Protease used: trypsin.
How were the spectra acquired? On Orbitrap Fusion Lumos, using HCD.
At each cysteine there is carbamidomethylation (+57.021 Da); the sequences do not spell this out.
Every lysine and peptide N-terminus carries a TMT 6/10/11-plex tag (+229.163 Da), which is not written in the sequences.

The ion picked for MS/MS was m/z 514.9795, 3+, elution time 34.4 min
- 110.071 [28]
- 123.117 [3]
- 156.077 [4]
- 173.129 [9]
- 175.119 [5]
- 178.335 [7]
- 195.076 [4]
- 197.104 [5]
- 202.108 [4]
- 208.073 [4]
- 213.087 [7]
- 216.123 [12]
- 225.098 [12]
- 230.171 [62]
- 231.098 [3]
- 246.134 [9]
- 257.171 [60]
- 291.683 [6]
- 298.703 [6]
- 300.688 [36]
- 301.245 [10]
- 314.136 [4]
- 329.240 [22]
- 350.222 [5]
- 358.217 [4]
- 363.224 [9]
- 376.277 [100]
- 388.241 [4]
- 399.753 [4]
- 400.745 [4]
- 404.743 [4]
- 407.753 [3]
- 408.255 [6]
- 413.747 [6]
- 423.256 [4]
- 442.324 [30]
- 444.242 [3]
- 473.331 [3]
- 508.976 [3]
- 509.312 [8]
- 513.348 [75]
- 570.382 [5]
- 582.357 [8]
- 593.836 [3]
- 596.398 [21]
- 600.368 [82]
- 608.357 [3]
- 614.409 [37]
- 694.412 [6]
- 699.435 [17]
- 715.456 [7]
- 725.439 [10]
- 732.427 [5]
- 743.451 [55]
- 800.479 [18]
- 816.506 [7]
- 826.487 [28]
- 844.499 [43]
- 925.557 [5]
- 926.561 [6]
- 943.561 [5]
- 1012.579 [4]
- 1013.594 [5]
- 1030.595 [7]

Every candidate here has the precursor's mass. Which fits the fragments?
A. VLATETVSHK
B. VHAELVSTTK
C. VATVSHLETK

Chosen: A (VLATETVSHK).

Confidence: 99%
Ion assignments: imm. H at 110.071, int(SH-CO) at 197.104, int(TE-H2O) at 213.087, int(SH) at 225.098, intact tag at 230.171, int(TE) at 231.098, y(2)^2+ at 257.171, y(3)-H2O^2+ at 291.683, y(3)^2+ at 300.688, a(1) at 301.245, b(1) at 329.240, y(4)^2+ at 350.222, y(1) at 376.277, y(5)^2+ at 400.745, b(2) at 442.324, p-H2O^3+ at 508.976, y(3)-H2O at 582.357, b(4)-H2O at 596.398, y(3) at 600.368, b(4) at 614.409, y(4) at 699.435, a(5) at 715.456, b(5)-H2O at 725.439, b(5) at 743.451, y(5) at 800.479, a(6) at 816.506, b(6)-H2O at 826.487, b(6) at 844.499, b(7)-H2O at 925.557, b(7) at 943.561, b(8) at 1030.595